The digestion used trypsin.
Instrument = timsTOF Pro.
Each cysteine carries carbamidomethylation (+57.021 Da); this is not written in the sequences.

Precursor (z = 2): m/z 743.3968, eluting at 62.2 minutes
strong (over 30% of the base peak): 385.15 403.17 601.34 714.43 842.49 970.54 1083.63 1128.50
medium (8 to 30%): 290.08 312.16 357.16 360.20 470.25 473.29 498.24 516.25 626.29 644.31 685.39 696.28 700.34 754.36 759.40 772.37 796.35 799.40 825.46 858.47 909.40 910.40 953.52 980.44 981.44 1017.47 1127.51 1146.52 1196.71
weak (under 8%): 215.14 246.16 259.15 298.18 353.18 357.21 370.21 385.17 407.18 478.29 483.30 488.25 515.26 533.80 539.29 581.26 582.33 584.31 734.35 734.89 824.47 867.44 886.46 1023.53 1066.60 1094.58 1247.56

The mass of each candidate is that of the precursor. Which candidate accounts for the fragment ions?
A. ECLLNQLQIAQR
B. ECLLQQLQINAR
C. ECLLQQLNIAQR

Choice B, ECLLQQLQINAR.

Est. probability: 99%
What each peak is:
246.16 → y2
290.08 → b2
360.20 → y3
370.21 → internal-LQQ
385.15 → b3-H2O
403.17 → b3
473.29 → y4
483.30 → internal-LLQQ
488.25 → a4
498.24 → b4-H2O
516.25 → b4
533.80 → y9-NH3++
584.31 → y5-NH3
601.34 → y5
626.29 → b5-H2O
644.31 → b5
714.43 → y6
734.89 → precursor-NH3++
754.36 → b6-H2O
772.37 → b6
825.46 → y7-NH3
842.49 → y7
867.44 → b7-H2O
953.52 → y8-NH3
970.54 → y8
1066.60 → y9-NH3
1083.63 → y9
1196.71 → y10